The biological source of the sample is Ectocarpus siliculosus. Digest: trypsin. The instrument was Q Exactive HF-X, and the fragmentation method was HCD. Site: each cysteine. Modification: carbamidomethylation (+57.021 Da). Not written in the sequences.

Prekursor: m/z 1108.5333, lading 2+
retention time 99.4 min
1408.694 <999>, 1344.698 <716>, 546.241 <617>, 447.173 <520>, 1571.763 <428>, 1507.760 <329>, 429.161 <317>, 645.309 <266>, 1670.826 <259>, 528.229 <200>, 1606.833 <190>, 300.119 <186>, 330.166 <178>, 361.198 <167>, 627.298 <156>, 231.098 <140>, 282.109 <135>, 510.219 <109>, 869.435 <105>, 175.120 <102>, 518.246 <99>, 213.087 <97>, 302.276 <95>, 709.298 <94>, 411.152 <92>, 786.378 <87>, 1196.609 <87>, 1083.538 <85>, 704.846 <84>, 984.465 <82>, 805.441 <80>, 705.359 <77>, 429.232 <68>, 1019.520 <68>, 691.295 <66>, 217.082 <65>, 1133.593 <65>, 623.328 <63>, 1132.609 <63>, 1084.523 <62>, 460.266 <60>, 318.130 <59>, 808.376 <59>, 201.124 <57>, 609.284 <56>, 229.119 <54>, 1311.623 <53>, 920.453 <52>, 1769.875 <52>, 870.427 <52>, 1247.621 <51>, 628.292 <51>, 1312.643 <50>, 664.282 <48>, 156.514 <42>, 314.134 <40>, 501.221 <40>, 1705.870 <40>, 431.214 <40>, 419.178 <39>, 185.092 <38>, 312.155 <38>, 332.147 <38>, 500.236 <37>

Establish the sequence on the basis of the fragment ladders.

Precursor neutral mass is 2215.052 Da (m/z 1108.5333, charge state 2+).

Reading from the C-terminal end, the y series starts at water plus a proton (19.018):
y1 175.120: +156.102 = R
y2 361.198: +186.078 = W
y3 460.266: +99.068 = V
y4 623.328: +163.062 = Y
y6 869.435: +246.107 = a mass that would fit M(+15.99) + V
y7 984.465: +115.030 = D
y8 1083.538: +99.073 = V
y9 1196.609: +113.071 = L/I
y10 1311.623: +115.014 = D
y11 1408.694: +97.071 = P
y12 1571.763: +163.069 = Y
y13 1670.826: +99.063 = V
y14 1769.875: +99.049 = V
MH+ - last y ion: 446.18 = an unread stretch

b ladder, read from the N-terminal end, beginning with a proton (1.007):
b2 217.082: +216.075 = a mass that would fit D + T, or E + S
b3 318.130: +101.048 = T
b4 447.173: +129.043 = E
b5 546.241: +99.068 = V
b6 645.309: +99.068 = V
b7 808.376: +163.067 = Y

Putting the steps together: [gap 216.075]TEVVYPDLVD[gap 246.107]YVWR. This is not a full sequence. Mass does not tell L from I, so L stands for either.

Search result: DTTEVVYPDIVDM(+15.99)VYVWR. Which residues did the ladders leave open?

The gap of 216.075 is DT, calculated 216.075.
The gap of 246.107 is M(+15.99)V, calculated 246.104.
The peptide's calculated mass is 2215.051 Da.

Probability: 0.99
Identified fragments: y1 (175.12) | int PD-28 (185.09) | int EV-28 (201.12) | int PD (213.09) | b2 (217.08) | int EV (229.12) | int TE (231.10) | b3-18 (300.12) | int TEV-18 (312.16) | int TTE-18 (314.13) | b3 (318.13) | int TEV (330.17) | int TTE (332.15) | y2 (361.20) | a4 (419.18) | b4-18 (429.16) | int TEVV (429.23) | int TTEV (431.21) | b4 (447.17) | y3 (460.27) | a5 (518.25) | b5-18 (528.23) | b5 (546.24) | y4 (623.33) | b6-18 (627.30) | b6 (645.31) | y11(2+) (704.85) | y5-17 (705.36) | y12(2+) (786.38) | y6-64 (805.44) | b7 (808.38) | y6 (869.44) | y7 (984.47) | y8 (1083.54) | y9-64 (1132.61) | y9 (1196.61) | y10 (1311.62) | y11-64 (1344.70) | y11 (1408.69) | y12-64 (1507.76) | y12 (1571.76) | y13-64 (1606.83) | y13 (1670.83) | y14 (1769.88)